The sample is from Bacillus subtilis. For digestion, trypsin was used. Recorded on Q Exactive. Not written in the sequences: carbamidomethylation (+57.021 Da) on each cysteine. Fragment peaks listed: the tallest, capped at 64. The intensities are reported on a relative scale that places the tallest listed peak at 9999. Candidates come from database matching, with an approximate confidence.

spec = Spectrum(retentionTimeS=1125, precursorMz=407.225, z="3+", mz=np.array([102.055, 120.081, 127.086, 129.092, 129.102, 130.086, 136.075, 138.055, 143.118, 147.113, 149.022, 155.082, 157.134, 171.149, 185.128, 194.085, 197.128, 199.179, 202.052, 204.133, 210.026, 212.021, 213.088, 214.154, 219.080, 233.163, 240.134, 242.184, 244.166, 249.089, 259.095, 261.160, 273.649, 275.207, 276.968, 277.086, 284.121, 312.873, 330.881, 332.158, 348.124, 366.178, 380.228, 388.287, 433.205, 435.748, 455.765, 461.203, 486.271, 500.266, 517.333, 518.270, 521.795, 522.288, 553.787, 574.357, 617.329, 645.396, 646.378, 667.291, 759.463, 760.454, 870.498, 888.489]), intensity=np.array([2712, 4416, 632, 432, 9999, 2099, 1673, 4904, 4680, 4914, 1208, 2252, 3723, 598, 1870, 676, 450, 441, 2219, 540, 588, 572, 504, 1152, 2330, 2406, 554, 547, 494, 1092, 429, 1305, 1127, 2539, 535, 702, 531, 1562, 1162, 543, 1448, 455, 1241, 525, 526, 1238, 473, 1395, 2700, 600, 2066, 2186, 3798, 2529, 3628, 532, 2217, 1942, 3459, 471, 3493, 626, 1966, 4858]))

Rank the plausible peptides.
IAM[Oxidation]EIEELKK
Confidence: secure, 99%
Runners-up: none found

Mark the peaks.
ion	m/z
E immonium	102.055
y1-H2O	129.102
y1-NH3	130.086
y1	147.113
a2	157.134
b2	185.128
y2	275.207
b3	332.158
y6++	380.228
y3	388.287
y7-H2O++	435.748
b4	461.203
y8-CH4SO++	486.271
internal EELK	500.266
y4	517.333
y8++	518.270
y9++	553.787
y5	646.378
y6	759.463
y7-H2O	870.498
y7	888.489

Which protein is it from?
Septum site-determining protein DivIVA (divIVA, P71021), residues 114 to 123.

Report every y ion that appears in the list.
y1, y2, y3, y4, y5, y6, y7, y8 and y9.

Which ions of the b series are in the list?
b2, b3 and b4.